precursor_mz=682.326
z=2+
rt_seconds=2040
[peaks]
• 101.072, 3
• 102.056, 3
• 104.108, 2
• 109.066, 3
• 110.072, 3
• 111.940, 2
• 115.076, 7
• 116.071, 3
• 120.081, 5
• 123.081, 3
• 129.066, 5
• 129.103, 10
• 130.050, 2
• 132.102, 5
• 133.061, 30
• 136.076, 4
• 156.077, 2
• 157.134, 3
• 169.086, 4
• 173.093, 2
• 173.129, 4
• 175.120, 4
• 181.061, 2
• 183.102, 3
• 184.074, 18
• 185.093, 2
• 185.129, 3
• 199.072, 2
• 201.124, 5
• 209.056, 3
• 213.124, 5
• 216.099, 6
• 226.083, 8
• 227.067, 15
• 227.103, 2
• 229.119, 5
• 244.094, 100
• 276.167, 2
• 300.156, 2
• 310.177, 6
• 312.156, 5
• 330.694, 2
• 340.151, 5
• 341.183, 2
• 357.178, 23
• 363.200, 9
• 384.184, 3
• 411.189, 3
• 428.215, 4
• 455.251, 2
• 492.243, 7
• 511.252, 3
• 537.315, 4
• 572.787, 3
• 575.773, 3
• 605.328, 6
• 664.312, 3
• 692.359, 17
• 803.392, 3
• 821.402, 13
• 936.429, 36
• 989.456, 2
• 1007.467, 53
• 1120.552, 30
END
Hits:
1. DQLADESLESTR | 99%
PTMs: none
Chemical formula: C54H90N16O25
Theoretical neutral mass: 1362.6263 Da
Share of listed intensity explained: 68%
Bond coverage: 10 of 11
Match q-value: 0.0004
Source protein: Synaptosomal-associated protein 25 (Snap25, P60879)
Residues: 19-30
Precursor neutral mass: 1362.637 Da
Identified fragments: Q immonium = 101.072 | E immonium = 102.056 | LA-CO internal = 157.134 | SL-CO internal = 173.129 | y1 = 175.120 | LA internal = 185.129 | SL internal = 201.124 | a2 = 216.099 | b2-H2O = 226.083 | b2-NH3 = 227.067 | b2 = 244.094 | y2 = 276.167 | LAD internal = 300.156 | b3-NH3 = 340.151 | b3 = 357.178 | y3 = 363.200 | b4-NH3 = 411.189 | b4 = 428.215 | y4 = 492.243 | y5 = 605.328 | y6 = 692.359 | y7-H2O = 803.392 | y7 = 821.402 | y8 = 936.429 | y9-H2O = 989.456 | y9 = 1007.467 | y10 = 1120.552

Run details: Source organism: Mus musculus. Recorded for this sample: material: brain; strain: C57BL/KS; genotype: Lepr db/+; health: lean control; time: age 15 weeks. Measurement was carried out with no protease digestion. Tandem mass spectra were obtained by HCD.